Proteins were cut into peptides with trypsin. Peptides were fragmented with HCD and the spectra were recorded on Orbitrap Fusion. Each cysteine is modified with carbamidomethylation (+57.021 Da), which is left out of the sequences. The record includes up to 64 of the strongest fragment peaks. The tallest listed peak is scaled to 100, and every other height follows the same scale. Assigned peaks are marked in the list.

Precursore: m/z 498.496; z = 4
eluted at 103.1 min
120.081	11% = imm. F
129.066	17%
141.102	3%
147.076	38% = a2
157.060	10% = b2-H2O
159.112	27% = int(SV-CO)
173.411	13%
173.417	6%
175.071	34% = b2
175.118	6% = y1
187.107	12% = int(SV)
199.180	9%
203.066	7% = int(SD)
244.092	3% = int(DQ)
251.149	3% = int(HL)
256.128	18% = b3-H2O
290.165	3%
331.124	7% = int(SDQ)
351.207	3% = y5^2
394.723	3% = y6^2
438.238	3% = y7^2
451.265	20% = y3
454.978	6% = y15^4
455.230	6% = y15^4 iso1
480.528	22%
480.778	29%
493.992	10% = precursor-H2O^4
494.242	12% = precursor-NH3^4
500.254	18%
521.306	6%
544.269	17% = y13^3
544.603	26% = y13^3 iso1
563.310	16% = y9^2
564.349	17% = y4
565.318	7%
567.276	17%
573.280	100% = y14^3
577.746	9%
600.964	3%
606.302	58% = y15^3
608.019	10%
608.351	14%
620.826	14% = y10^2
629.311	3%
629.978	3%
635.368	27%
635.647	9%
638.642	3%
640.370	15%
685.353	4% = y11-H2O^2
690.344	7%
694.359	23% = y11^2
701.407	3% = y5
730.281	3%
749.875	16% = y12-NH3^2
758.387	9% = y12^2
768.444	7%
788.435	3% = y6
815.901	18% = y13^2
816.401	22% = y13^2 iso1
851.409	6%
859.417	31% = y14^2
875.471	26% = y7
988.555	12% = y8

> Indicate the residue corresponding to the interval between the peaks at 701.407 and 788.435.
The gap equals 87.028 and corresponds to serine (S), which has a residue mass of 87.032.

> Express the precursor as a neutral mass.
Neutral mass: 1989.955 Da; formula: (m/z − 1.00728) × 4.

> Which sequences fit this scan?
  SSVSDQFDHLSSHLYLR (99%)